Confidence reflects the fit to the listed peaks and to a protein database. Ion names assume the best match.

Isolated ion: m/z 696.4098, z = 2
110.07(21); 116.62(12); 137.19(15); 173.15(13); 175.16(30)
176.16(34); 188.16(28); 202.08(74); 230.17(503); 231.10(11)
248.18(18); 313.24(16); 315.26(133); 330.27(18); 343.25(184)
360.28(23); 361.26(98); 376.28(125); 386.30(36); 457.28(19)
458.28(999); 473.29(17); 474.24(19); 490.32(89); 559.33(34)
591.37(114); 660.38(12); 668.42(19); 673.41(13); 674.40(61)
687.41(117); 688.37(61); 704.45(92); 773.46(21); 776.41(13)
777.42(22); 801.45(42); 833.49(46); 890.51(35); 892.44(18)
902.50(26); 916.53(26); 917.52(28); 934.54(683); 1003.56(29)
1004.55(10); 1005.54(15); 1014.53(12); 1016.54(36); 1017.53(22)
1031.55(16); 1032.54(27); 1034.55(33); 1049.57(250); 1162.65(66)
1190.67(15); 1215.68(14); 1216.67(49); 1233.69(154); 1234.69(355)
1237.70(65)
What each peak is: 376.28 y1 +K[+229.1629], 490.32 y2 +N, 591.37 y3 +T, 704.45 y4 +L, 833.49 y5 +E, 934.54 y6 +T, 1049.57 y7 +N[+0.9840], 343.25 b1 +[+229.1629]-L, 458.28 b2 +N[+0.9840], 559.33 b3 +T, 688.37 b4 +E, 801.45 b5 +L, 902.50 b6 +T, 1016.54 b7 +N, 473.29 y2-NH3, 916.53 y6-H2O, 917.52 y6-NH3, 1031.55 y7-H2O, 1032.54 y7-NH3, 315.26 a1, 660.38 a4, 773.46 a5, 687.41 precursor-H2O++, 231.10 int TE, 230.17 cleaved tag
Ranking:
  [+229.1629]-LN[+0.9840]TELTNK[+229.1629], firm, 99%
Calculated monoisotopic mass: 1390.8073 Da
Explained intensity: 71%

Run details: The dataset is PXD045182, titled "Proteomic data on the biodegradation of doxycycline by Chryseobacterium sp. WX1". Sample from Chryseobacterium sp. P567. Recorded for this sample: strain: WX1; material: cells; time: 24 h; medium: doxycycline degradation medium. The protease used was trypsin. Data were collected with HCD fragmentation on Orbitrap Exploris 480.